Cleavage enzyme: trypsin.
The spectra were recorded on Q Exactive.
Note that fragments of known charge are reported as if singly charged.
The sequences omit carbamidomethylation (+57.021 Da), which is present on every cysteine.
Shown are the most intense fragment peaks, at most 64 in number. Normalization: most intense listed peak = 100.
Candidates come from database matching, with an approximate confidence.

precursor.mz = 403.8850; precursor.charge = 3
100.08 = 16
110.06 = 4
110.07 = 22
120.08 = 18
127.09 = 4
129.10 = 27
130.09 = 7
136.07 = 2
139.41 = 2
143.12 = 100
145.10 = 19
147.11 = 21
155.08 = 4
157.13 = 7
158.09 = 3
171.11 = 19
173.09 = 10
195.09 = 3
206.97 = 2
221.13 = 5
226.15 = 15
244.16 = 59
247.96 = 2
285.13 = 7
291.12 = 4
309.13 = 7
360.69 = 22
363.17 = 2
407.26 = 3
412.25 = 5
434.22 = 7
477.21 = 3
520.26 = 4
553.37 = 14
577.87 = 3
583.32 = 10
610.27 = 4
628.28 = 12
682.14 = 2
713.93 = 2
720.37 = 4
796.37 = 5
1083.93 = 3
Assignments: y1 (147.11), y2 (244.16), y4 (412.25), y6 (583.32), y7 (720.37), y7²⁺ (360.69), y8²⁺ (434.22), y10²⁺ (520.26), b2 (171.11), y1-H2O (129.10), y1-NH3 (130.09), y2-H2O (226.15), a2 (143.12), internal AT-CO (145.10), internal AT-H2O (155.08), internal AT (173.09), internal HG (195.09), internal FH (285.13), internal HGN (309.13), imm. H (110.07), imm. F (120.08)
Best candidate: AVATFHGNPAPK
Chance of being right: 99%
Molecular formula: C55H84N16O15 | Mass error: +2.4 ppm | Share of listed intensity explained: 79% | Cleavages seen: 7 of 11 | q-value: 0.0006 | Observed mass: 1208.633 Da